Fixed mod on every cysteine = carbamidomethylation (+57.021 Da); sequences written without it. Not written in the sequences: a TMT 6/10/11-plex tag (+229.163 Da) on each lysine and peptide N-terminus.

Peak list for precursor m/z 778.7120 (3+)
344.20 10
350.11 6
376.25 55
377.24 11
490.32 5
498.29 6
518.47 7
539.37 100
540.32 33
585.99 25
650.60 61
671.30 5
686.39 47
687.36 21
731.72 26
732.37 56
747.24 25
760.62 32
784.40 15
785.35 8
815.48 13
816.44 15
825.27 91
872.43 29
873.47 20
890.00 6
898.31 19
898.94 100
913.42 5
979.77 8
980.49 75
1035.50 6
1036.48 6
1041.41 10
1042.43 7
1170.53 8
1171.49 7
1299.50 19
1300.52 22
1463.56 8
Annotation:
m/z 376.25: y(1)
m/z 539.37: y(2)
m/z 686.39: y(3)
m/z 815.48: y(4)
m/z 872.43: y(5)
m/z 1035.50: y(6)
m/z 518.47: y(6)++
m/z 344.20: b(1)
m/z 671.30: b(4)
m/z 784.40: b(5)
m/z 913.42: b(6)
m/z 1041.41: b(7)
m/z 1170.53: b(8)
m/z 585.99: b(8)++
m/z 1299.50: b(9)
m/z 650.60: b(9)++
m/z 731.72: b(10)++
m/z 760.62: b(11)++
m/z 825.27: b(12)++
m/z 898.31: b(13)++
m/z 979.77: b(14)++
m/z 377.24: y(1) isotope
m/z 540.32: y(2) isotope
m/z 687.36: y(3) isotope
m/z 785.35: b(5) isotope
m/z 873.47: y(5) isotope
m/z 1042.43: b(7) isotope
m/z 1171.49: b(8) isotope
Call: NPDDIT[Formyl]QEEYGEFYK - good, 90%
Mods: formylation on T6
Calculated mass: 2333.1105 Da
Precursor mass error: +1.6 ppm
Share of listed intensity explained: 68%
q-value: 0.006
Protein match: Heat shock protein HSP 90-beta (HSP90AB1, P08238)
Position in protein: 292-306
Taxon: Homo sapiens
Order not shown by the fragments: P2-D4

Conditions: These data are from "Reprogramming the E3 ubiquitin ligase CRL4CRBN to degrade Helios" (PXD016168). Derived from Homo sapiens. Conditions of this sample: run type: fraction series; strain: Jurkat; material: cells; health: T-cell acute lymphoblastic leukemia cell line; time: 4 hours; tmt channels: vehicle (DMSO) x3, ALV1 1 µM, ALV2 1 µM; fraction: 6. Cleaved with trypsin. MS instrument: Orbitrap Fusion Lumos | fragmentation: CID. Fragments were measured at unit resolution, so match them within 0.5 m/z.